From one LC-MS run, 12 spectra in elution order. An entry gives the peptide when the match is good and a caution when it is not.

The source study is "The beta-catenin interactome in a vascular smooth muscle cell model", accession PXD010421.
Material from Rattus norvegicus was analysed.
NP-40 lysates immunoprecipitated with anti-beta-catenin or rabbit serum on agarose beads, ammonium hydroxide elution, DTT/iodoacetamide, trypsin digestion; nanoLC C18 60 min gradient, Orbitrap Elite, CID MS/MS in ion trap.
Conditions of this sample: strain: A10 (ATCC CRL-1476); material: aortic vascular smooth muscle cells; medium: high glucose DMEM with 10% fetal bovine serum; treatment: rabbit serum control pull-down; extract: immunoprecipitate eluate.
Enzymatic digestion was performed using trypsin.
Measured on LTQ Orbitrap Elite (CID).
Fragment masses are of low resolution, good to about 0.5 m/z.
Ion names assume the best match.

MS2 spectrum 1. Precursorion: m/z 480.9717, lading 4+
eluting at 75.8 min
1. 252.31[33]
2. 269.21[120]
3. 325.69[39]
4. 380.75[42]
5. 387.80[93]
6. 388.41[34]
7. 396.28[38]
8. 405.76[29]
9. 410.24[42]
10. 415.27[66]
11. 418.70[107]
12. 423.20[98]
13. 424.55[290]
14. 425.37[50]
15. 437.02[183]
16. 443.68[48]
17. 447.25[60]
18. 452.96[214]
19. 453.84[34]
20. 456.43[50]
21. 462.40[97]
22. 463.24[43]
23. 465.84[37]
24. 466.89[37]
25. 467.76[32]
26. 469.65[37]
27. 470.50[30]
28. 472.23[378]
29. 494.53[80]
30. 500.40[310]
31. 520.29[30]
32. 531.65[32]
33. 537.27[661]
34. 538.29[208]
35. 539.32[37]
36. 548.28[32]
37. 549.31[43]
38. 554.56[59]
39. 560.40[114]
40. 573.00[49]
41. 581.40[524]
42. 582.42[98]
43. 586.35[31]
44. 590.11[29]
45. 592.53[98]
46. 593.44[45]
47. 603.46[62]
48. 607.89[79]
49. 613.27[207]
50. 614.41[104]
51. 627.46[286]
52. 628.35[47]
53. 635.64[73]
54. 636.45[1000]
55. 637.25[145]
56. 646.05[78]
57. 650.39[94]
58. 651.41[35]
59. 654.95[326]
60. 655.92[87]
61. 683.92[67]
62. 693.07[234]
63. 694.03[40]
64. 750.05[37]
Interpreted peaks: no assignments
Suggested sequence: no confident match

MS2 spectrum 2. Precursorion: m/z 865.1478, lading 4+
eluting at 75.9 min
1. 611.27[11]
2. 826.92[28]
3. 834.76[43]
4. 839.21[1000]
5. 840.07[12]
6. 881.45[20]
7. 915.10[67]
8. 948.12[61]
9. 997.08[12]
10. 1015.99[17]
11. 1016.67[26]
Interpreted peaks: no assignments
Suggested sequence: unassigned

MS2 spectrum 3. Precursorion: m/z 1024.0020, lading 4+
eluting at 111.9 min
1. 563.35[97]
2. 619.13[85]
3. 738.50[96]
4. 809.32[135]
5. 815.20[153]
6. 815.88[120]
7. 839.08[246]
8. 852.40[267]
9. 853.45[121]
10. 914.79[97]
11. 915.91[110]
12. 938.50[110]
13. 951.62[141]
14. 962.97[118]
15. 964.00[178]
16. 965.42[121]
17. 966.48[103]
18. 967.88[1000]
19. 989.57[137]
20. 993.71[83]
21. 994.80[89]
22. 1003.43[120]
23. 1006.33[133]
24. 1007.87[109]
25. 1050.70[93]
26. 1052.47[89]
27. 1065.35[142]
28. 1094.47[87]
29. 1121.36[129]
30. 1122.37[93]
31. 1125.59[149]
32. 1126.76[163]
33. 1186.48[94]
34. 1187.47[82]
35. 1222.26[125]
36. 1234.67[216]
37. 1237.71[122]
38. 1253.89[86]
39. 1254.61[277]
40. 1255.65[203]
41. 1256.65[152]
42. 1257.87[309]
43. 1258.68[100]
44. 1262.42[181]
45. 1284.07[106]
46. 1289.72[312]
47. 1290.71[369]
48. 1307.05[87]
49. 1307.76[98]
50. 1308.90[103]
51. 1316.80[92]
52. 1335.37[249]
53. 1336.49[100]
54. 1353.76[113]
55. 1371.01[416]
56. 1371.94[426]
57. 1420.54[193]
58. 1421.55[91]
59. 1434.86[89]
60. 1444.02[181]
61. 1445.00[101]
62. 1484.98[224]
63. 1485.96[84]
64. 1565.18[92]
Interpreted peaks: 738.50 -> y5, 852.40 -> y6 +N, 965.42 -> y7 +L, 1125.59 -> y8 +C(+57.02), 563.35 -> y8 2+, 1254.61 -> y9 +E, 1353.76 -> y10 +V, 1444.02 -> y25 2+, 962.97 -> y25 3+, 1289.72 -> y34 3+, 1335.37 -> b25 2+, 1371.01 -> b26 2+ +A, 1420.54 -> b27 2+ +V, 1484.98 -> b28 2+ +E, 1565.18 -> b29 2+ +C(+57.02), 1255.65 -> y9 isotope
Suggested sequence: IIPTLEEGLQLPSPTATSQLPLESDAVEC(+57.02)LNYQHYK plus a potassium ion in place of a proton (+37.956 Da), site not determined
Certainty: tentative, 40%

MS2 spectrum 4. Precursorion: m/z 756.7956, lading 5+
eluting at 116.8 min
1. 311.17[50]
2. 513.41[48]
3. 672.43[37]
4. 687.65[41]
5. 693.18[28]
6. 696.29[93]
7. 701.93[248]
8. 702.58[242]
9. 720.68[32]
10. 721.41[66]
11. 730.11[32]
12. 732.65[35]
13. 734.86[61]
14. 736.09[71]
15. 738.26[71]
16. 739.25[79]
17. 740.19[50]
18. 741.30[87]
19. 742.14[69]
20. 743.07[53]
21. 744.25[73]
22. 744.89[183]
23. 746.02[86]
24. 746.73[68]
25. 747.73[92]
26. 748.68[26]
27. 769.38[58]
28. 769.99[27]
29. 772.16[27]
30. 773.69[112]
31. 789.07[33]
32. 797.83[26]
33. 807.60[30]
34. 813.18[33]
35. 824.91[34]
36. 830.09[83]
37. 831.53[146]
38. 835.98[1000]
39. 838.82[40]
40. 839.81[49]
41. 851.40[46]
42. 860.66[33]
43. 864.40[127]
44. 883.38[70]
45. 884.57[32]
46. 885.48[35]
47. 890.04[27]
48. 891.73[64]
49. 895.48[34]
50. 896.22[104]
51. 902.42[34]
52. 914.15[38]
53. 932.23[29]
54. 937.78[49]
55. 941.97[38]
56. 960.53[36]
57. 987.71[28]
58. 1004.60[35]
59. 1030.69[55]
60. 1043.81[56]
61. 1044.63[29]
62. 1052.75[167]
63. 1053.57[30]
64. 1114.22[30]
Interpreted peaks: no assignments
Suggested sequence: none found

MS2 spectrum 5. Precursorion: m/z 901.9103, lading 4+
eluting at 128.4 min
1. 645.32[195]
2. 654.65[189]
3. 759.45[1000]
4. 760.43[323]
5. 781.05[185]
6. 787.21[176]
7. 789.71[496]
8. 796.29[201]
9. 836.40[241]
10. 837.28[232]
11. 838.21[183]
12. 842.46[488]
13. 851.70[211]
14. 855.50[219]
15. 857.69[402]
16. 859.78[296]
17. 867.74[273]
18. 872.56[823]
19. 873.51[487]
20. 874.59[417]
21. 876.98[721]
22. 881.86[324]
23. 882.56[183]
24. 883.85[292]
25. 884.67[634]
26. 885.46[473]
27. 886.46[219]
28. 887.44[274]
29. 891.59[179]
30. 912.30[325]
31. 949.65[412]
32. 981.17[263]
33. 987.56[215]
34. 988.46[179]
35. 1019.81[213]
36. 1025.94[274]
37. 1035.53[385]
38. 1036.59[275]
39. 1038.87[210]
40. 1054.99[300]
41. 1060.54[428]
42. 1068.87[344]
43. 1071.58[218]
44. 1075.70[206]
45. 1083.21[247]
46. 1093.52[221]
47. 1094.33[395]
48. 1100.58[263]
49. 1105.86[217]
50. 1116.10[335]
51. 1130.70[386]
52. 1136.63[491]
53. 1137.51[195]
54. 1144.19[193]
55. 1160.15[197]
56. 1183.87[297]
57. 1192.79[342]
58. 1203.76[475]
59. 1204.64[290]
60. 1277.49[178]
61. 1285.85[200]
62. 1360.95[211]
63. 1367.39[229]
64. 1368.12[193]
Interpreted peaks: no assignments
Suggested sequence: unknown

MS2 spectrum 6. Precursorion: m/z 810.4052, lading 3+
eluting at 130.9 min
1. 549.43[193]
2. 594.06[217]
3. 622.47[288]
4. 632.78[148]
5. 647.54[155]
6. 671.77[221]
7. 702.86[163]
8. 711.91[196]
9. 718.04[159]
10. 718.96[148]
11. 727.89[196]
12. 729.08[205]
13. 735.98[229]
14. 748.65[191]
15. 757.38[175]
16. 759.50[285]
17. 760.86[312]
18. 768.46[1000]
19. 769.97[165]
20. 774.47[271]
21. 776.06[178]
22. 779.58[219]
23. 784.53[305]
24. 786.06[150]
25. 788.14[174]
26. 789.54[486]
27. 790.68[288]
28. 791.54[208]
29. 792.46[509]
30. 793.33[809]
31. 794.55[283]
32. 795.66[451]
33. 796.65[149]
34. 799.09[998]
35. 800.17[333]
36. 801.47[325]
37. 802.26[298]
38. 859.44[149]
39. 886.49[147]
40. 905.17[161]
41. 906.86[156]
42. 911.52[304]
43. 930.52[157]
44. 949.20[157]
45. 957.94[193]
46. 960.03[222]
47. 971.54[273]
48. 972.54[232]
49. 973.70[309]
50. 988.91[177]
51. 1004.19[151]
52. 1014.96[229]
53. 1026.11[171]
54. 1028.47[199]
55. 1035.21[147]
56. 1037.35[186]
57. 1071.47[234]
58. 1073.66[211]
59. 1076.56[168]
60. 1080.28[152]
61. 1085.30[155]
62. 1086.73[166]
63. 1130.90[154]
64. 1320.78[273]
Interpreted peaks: 549.43 -> y4, 971.54 -> y8, 594.06 -> y10 2+ +SQ, 793.33 -> y14 2+, 774.47 -> b6, 622.47 -> b11 2+
Suggested sequence: (+57.02)-FLVLDEADGLLSQGYSDFINR
Certainty: doubtful, 25%
Other contenders: FLVLDEADGLLSQGYSD(+57.02)FINR [doubtful, 10%]

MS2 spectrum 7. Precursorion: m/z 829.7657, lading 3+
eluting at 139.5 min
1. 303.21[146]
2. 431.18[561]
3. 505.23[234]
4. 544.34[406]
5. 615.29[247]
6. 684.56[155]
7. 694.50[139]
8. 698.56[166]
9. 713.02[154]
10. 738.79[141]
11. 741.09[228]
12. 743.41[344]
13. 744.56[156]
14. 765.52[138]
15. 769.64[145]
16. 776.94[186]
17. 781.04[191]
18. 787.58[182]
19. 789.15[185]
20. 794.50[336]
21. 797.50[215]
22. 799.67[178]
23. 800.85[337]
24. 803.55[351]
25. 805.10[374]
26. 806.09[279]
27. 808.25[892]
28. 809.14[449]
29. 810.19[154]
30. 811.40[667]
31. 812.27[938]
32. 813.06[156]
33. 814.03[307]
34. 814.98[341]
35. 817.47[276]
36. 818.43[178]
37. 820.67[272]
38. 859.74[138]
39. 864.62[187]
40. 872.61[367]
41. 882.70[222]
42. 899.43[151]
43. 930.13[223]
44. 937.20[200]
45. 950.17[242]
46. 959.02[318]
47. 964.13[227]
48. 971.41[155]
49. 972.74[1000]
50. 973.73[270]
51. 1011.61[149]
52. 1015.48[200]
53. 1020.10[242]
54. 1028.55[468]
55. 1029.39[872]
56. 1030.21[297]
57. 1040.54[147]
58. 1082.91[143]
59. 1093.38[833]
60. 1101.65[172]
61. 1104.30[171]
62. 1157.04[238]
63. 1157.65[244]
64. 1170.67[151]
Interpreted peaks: 303.21 -> y2 +QR, 431.18 -> y3 +Q, 544.34 -> y4 +L, 615.29 -> y5 +A, 743.41 -> y6 +Q, 872.61 -> y7 +E, 803.55 -> y14 2+, 1040.54 -> b10, 694.50 -> b13 2+ +AFE, 808.25 -> b15 2+ +DL, 937.20 -> b17 2+ +EQ, 972.74 -> b18 2+ +A, 1029.39 -> b19 2+ +L, 1093.38 -> b20 2+ +Q, 1157.04 -> b21 2+ +Q, 1020.10 -> b19-H2O 2+, 744.56 -> y6 isotope
Suggested sequence: (+57.02)-KAEALAQISAAFEDLEQALQQR
Certainty: tentative, 40%
Other contenders: KAE(+57.02)ALAQISAAFEDLEQALQQR [doubtful, 15%]

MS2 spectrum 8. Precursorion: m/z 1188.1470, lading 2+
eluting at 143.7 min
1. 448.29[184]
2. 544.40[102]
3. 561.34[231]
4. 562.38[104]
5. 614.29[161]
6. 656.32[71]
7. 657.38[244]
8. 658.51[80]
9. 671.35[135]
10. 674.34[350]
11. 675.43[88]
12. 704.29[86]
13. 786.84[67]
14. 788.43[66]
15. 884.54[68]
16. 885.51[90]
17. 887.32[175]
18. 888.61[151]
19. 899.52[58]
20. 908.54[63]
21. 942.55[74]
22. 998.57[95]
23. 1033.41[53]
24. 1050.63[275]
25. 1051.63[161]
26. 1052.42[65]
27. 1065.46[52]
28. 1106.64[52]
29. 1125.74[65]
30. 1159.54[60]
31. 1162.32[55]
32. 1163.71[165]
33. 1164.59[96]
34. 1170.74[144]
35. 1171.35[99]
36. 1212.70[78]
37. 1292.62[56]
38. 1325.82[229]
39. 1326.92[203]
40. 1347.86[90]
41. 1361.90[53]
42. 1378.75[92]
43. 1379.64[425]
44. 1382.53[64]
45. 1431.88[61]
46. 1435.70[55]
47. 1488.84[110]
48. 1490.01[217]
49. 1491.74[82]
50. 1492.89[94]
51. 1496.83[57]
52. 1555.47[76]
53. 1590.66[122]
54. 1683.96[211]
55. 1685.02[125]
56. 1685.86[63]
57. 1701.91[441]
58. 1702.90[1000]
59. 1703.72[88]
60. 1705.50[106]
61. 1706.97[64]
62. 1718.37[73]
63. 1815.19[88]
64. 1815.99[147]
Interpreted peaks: 614.29 -> y6, 671.35 -> y7 +G, 887.32 -> y9 +TD, 1050.63 -> y10 +Y, 1163.71 -> y11 +I, 1378.75 -> y13 +SQ, 1491.74 -> y14 +L, 1701.91 -> y16 +PI, 1815.19 -> y17 +L, 448.29 -> b4, 561.34 -> b5 +L, 674.34 -> b6 +L, 884.54 -> b8 +PI, 1212.70 -> b11 +LSQ, 1325.82 -> b12 +I, 1488.84 -> b13 +Y, 1033.41 -> y10-NH3, 1683.96 -> y16-H2O, 656.32 -> b6-H2O, 562.38 -> b5 isotope, 675.43 -> b6 isotope, 1051.63 -> y10 isotope, 1164.59 -> y11 isotope, 1326.92 -> b12 isotope, 1492.89 -> y14 isotope, 1685.02 -> y16-H2O isotope
Suggested sequence: (+57.02)-TAAFLLPILSQIYTDGPGEALK
Certainty: leaning, 75%

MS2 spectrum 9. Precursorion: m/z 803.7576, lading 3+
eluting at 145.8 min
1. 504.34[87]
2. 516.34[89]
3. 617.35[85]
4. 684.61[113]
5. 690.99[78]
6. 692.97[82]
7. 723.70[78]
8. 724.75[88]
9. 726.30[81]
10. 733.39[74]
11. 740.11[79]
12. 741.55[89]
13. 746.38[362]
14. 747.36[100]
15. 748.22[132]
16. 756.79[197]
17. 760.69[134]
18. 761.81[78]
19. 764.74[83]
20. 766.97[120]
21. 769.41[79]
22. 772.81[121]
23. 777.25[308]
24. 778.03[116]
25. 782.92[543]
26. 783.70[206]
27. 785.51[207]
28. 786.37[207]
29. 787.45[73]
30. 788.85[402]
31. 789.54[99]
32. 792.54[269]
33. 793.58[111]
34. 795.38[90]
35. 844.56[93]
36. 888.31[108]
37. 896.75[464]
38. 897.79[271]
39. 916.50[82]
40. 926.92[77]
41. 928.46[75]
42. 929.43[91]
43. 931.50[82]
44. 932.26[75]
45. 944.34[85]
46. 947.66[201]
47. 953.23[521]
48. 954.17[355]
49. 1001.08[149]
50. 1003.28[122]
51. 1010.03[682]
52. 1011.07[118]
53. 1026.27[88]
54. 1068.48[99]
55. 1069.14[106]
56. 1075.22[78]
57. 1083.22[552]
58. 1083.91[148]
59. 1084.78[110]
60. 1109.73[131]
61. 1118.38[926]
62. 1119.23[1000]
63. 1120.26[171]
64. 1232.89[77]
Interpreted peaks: no assignments
Suggested sequence: no peptide assigned

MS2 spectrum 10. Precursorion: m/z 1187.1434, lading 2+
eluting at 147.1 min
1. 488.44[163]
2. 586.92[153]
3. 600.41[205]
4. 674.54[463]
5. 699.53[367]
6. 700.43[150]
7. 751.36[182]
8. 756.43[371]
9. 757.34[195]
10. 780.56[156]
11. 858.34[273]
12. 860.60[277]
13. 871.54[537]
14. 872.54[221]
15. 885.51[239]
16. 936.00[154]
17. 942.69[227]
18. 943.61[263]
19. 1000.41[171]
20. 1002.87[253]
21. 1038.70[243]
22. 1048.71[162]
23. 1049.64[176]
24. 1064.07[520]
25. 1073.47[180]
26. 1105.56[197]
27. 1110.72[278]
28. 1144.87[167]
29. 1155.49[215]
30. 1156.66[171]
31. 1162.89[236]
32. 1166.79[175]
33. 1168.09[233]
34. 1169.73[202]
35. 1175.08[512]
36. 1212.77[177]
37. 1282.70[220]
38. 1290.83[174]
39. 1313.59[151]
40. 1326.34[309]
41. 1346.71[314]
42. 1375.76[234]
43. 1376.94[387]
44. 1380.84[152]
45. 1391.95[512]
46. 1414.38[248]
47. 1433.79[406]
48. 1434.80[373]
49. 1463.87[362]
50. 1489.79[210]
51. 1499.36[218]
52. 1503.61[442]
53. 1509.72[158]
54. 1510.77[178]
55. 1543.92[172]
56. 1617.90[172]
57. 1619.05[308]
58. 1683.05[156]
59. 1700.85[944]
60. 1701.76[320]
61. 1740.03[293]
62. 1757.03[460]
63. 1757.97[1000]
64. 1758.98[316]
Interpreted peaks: no assignments
Suggested sequence: not identified

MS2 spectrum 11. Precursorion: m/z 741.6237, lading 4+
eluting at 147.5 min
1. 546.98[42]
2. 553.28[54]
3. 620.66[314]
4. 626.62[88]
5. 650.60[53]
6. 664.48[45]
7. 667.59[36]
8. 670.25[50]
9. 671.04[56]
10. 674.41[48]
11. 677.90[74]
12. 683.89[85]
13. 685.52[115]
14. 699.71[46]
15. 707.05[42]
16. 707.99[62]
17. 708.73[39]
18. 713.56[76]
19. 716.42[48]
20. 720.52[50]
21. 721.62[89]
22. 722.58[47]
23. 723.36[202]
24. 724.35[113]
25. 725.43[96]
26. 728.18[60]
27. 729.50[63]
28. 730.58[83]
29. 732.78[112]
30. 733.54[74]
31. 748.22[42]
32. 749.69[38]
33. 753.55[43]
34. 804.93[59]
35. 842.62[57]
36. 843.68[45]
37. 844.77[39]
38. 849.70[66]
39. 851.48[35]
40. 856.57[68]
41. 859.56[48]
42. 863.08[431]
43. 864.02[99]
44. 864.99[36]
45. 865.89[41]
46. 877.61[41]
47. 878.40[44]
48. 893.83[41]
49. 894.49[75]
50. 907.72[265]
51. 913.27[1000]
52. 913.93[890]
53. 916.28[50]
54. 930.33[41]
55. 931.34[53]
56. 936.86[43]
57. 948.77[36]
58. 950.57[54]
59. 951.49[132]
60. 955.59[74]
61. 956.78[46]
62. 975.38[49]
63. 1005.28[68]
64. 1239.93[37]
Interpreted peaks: 729.50 -> y6, 842.62 -> y7 +L, 955.59 -> y8 +L, 913.27 -> y23 3+, 683.89 -> b12 2+, 863.08 -> b15 2+ +QDD, 620.66 -> y15 3+ or y10 2+, 956.78 -> y8 isotope
Suggested sequence: IIGPLEDSELFNQDDFHLLENIILK plus a calcium ion in place of two protons (+37.947 Da), site not determined
Certainty: fairly confident, 90%

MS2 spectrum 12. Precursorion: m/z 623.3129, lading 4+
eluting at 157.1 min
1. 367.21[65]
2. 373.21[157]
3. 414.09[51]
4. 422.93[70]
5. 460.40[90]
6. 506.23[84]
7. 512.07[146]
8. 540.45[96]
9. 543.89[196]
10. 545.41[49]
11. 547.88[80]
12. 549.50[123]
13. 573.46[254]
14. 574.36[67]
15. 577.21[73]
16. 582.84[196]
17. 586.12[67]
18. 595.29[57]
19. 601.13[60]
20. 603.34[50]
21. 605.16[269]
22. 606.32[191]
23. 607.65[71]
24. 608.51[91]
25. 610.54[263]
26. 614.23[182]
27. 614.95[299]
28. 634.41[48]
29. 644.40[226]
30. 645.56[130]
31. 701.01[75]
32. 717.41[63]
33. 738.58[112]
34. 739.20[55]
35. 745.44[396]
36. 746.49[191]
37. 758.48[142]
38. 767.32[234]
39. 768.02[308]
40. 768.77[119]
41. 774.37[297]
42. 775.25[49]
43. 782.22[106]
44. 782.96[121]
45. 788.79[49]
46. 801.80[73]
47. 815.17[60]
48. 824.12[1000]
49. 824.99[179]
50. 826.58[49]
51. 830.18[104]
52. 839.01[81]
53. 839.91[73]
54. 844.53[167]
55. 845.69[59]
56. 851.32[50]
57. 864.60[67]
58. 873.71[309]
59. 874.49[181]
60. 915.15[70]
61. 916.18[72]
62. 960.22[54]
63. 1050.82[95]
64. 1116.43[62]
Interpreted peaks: 460.40 -> y4, 573.46 -> y5 +I, 644.40 -> y6 +A, 745.44 -> y7 +T, 844.53 -> y8 +V, 422.93 -> y8 2+, 774.37 -> b9, 767.32 -> b16 2+, 824.12 -> b17 2+ +L, 873.71 -> b18 2+ +V, 826.58 -> y8-H2O, 758.48 -> b16-H2O 2+, 373.21 -> y3 or b4, 574.36 -> y5 isotope, 746.49 -> y7 isotope, 775.25 -> b9 isotope, 845.69 -> y8 isotope
Suggested sequence: AVSDASAGDYGSAIETLVTAISLIK, carrying a calcium ion in place of two protons (+37.947 Da) at an undetermined site
Certainty: tentative, 40%